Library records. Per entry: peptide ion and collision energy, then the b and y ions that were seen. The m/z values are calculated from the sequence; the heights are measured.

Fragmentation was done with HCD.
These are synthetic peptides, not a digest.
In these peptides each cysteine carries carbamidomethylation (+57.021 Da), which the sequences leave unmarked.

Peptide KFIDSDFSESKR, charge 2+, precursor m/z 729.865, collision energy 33
175.119;424 (y1)
276.171;249 (b2)
303.214;35 (y2)
389.255;188 (b3)
390.246;174 (y3)
478.228;38 (y8^2+)
504.282;188 (b4)
519.289;38 (y4)
535.741;50 (y9^2+)
591.314;41 (b5)
592.283;140 (y10^2+)
606.321;144 (y5)
665.817;139 (y11^2+)
706.341;85 (b6)
753.389;464 (y6)
868.416;201 (y7)
955.448;617 (y8)
1070.475;884 (y9)
1183.559;999 (y10)
1284.611;25 (b11)
1330.627;584 (y11)

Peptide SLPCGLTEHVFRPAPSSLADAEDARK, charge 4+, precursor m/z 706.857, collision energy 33
147.113;34 (y1)
187.629;16 (y3^2+)
201.123;213 (b2)
303.214;25 (y2)
309.664;16 (y5^2+)
345.182;132 (y6^2+)
374.251;410 (y3)
402.696;111 (y7^2+)
438.215;136 (y8^2+)
489.278;179 (y4)
494.757;47 (y9^2+)
515.228;14 (b5)
538.273;34 (y10^2+)
583.963;31 (b16^3+)
618.321;195 (y5)
630.315;45 (y12^2+)
656.341;75 (y18^3+)
689.358;309 (y6)
714.360;26 (y14^2+)
733.038;66 (y20^3+)
789.740;228 (y22^3+)
792.410;63 (y15^2+)
804.385;390 (y7)
843.083;240 (y23^3+)
865.945;94 (y16^2+)
875.422;999 (y8)
875.434;999 (y24^3+)
875.441;999 (b16^2+)
893.438;24 (b25^3+)
915.479;81 (y17^2+)
975.499;35 (b18^2+)
984.008;85 (y18^2+)
988.506;39 (y9)
1048.530;57 (y19^2+)
1075.538;24 (y10)
1099.053;77 (y20^2+)
1184.106;57 (y22^2+)
1427.713;18 (y14)

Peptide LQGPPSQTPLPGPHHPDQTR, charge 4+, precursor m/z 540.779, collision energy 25
242.150;161 (b2)
299.171;42 (b3)
308.656;7 (y5^2+)
381.188;104 (y10^3+)
396.224;26 (b4)
404.225;26 (y3)
451.234;149 (y12^3+)
484.916;45 (y13^3+)
493.277;16 (b5)
494.241;26 (y8^2+)
522.752;29 (y9^2+)
571.279;999 (y10^2+)
580.309;19 (b6)
588.964;9 (y16^3+)
616.305;66 (y5)
621.315;32 (y17^3+)
627.821;70 (y11^2+)
628.983;30 (b18^3+)
640.322;88 (y18^3+)
676.347;786 (y12^2+)
708.367;113 (b7)
726.871;148 (y13^2+)
753.364;21 (y6)
809.415;82 (b8)
834.416;8 (y15^2+)
882.942;64 (y16^2+)
987.476;7 (y8)
1019.552;14 (b10)
1141.550;15 (y10)

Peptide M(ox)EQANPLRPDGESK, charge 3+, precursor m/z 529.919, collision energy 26
147.113;51 (y1)
234.145;345 (y2)
277.085;233 (b2)
316.648;18 (y6^2+)
394.698;54 (y7^2+)
405.144;157 (b3)
420.209;108 (y4)
451.241;31 (y8^2+)
476.181;55 (b4)
478.735;56 (b8^2+)
499.767;731 (y9^2+)
556.788;299 (y10^2+)
584.774;14 (b10^2+)
590.224;43 (b5)
592.307;817 (y11^2+)
613.285;13 (b11^2+)
632.289;150 (y6)
656.336;999 (y12^2+)
677.806;73 (b12^2+)
720.857;384 (y13^2+)
956.462;36 (b8)
998.527;37 (y9)
1112.569;12 (y10)
1183.607;12 (y11)

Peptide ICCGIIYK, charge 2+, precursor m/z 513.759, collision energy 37
147.113;503 (y1)
274.122;261 (b2)
310.176;983 (y2)
377.202;17 (y6^2+)
423.260;582 (y3)
434.153;31 (b3)
457.217;99 (y7^2+)
491.174;999 (b4)
536.344;72 (y4)
593.366;414 (y5)
604.258;233 (b5)
753.396;556 (y6)
913.427;542 (y7)

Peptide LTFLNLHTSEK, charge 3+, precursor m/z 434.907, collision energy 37
147.113;469 (y1)
215.139;320 (b2)
276.155;141 (y2)
301.151;80 (y5^2+)
357.693;34 (y6^2+)
362.207;57 (b3)
363.187;494 (y3)
414.714;114 (y7^2+)
464.235;979 (y4)
471.256;119 (y8^2+)
544.790;23 (y9^2+)
589.334;18 (b5)
601.294;999 (y5)
714.378;376 (y6)
828.421;650 (y7)
941.505;328 (y8)
1088.573;15 (y9)

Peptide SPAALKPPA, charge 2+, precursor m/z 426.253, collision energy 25
185.092;386 (b2)
187.108;73 (y2)
256.129;295 (b3)
263.173;5 (y5^2+)
284.160;841 (y3)
298.692;10 (y6^2+)
327.166;218 (b4)
333.203;25 (b7^2+)
334.211;41 (y7^2+)
381.729;74 (b8^2+)
382.737;999 (y8^2+)
412.255;216 (y4)
440.250;97 (b5)
525.340;288 (y5)
568.345;32 (b6)
596.377;356 (y6)
665.398;50 (b7)
667.414;482 (y7)
764.466;16 (y8)

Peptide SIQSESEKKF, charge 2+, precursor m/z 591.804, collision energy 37
166.086;312 (y1)
201.123;999 (b2)
294.181;838 (y2)
319.679;67 (y5^2+)
329.182;329 (b3)
384.200;22 (y6^2+)
416.214;63 (b4)
422.276;914 (y3)
427.716;54 (y7^2+)
491.746;182 (y8^2+)
545.257;19 (b5)
548.288;64 (y9^2+)
551.319;175 (y4)
638.351;517 (y5)
767.393;237 (y6)
854.425;954 (y7)
982.484;563 (y8)
1017.521;19 (b9)

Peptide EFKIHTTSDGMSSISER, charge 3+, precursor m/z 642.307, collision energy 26
175.119;106 (y1)
277.118;27 (b2)
304.162;17 (y2)
339.674;38 (y6^2+)
391.194;334 (y3)
405.195;33 (y7^2+)
491.219;33 (y9^2+)
504.278;283 (y4)
530.259;140 (b9^2+)
534.735;32 (y10^2+)
558.770;65 (b10^2+)
585.259;66 (y11^2+)
591.310;470 (y5)
624.290;368 (b11^2+)
635.783;31 (y12^2+)
655.356;80 (b5)
667.806;70 (b12^2+)
678.342;999 (y6)
704.312;89 (y13^2+)
760.854;64 (y14^2+)
809.382;131 (y7)
824.902;138 (y15^2+)
866.404;275 (y8)
898.436;34 (y16^2+)
981.431;156 (y9)
1068.463;173 (y10)
1116.532;74 (b10)
1169.510;56 (y11)
1247.573;26 (b11)

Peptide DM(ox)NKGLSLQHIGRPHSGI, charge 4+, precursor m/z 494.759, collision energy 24
132.102;111 (y1)
189.123;56 (y2)
263.070;84 (b2)
276.155;52 (y3)
325.182;50 (y9^3+)
338.160;65 (b6^2+)
362.198;58 (y7^2+)
367.869;17 (y10^3+)
377.113;15 (b3)
381.676;87 (b7^2+)
405.563;103 (y11^3+)
418.741;90 (y8^2+)
434.574;353 (y12^3+)
438.218;37 (b8^2+)
472.269;53 (y13^3+)
487.270;489 (y9^2+)
491.276;175 (y14^3+)
502.247;36 (b9^2+)
505.208;31 (b4)
510.267;24 (y5)
533.974;61 (y15^3+)
551.299;355 (y10^2+)
562.229;232 (b5)
567.627;246 (b15^3+)
570.777;82 (b10^2+)
571.988;545 (y16^3+)
596.637;128 (b16^3+)
607.841;339 (y11^2+)
615.644;527 (b17^3+)
621.000;87 (y17^3+)
627.319;46 (b11^2+)
651.357;999 (y12^2+)
675.313;152 (b6)
707.899;42 (y13^2+)
723.390;112 (y7)
736.410;83 (y14^2+)
762.345;98 (b7)
836.474;43 (y8)
875.429;33 (b8)
973.533;17 (y9)